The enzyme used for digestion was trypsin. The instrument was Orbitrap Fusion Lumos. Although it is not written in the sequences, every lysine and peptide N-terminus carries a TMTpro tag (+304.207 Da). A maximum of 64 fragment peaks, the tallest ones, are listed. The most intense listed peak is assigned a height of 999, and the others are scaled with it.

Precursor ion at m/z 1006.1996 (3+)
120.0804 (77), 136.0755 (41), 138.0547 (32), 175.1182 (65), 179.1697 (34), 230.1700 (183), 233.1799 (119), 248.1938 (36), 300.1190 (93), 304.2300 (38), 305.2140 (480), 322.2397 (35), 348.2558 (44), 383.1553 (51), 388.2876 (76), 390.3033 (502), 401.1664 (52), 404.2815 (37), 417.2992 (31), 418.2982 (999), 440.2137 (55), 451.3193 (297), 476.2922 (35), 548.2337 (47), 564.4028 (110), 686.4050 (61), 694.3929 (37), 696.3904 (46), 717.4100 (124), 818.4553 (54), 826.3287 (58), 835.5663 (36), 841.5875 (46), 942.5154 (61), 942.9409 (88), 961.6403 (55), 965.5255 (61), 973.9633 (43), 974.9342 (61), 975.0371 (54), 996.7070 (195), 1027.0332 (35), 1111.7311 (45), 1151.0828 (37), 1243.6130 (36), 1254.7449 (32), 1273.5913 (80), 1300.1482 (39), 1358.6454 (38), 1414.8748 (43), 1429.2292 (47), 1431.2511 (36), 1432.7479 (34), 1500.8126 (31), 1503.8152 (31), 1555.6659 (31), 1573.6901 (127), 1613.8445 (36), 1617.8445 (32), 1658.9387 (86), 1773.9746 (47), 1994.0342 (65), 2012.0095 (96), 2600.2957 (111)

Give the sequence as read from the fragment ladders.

At charge 3+, a precursor m/z of 1006.1996 gives a neutral mass of 3015.577 Da.

y fragments, read from the C-terminus, starting with one water and one proton (19.018):
y1 451.3193: +432.3015 = K(+304.21)
y2 564.4028: +113.0835 = L/I
y3 996.7070: +432.3042 = K(+304.21)
y4 1111.7311: +115.0241 = D
y(n) 1414.8748: +303.1437 = maybe M(+15.99) + R; order not shown
y(n) 1658.9387: +244.0639 = maybe D + E; order not shown
y(n) 1773.9746: +115.0359 = maybe D
Gap from the last y ion to MH+: 1242.61 = a gap (residues unknown)

b ions in order from the N-terminus, measured from a proton (1.007):
b1 418.2982: +417.2909 = L/I with the terminal +304.21
b(n) 717.4100: +299.1118 = a gap (residues unknown)
b(n) 818.4553: +101.0453 = T
b(n) 965.5255: +147.0702 = F
b(n) 1243.6130: +278.0875 = maybe D + Y, or M + M(+15.99); order not shown
b(n) 1358.6454: +115.0324 = maybe D

These singly charged ions give only part of the sequence: L<299.1118>TF<278.0875><115.0324><244.0639><303.1437>DKLK. Read L as L or I.

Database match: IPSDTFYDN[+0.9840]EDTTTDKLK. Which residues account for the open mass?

299.1118 = PSD (calculated 299.112)
278.0875 = YD (calculated 278.090)
115.0324 = N[+0.9840] (calculated 115.027)
244.0639 = ED (calculated 244.070)
303.1437 = TTT (calculated 303.143)
The peptide's calculated mass is 3015.575 Da.

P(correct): 99%
Peak annotations: y1 at 451.3193, y2 at 564.4028, y3 at 996.7070, y4 at 1111.7311, y7 at 1414.8748, y9 at 1658.9387, y10 at 1773.9746, y17++ at 1300.1482, b1 at 418.2982, b4 at 717.4100, b5 at 818.4553, b6 at 965.5255, b8 at 1243.6130, b9 at 1358.6454, a1 at 390.3033, int. PSD at 300.1190, int. PSDT at 401.1664, int. PSDTF at 548.2337, imm F at 120.0804, imm Y at 136.0755, tag ion at 305.2140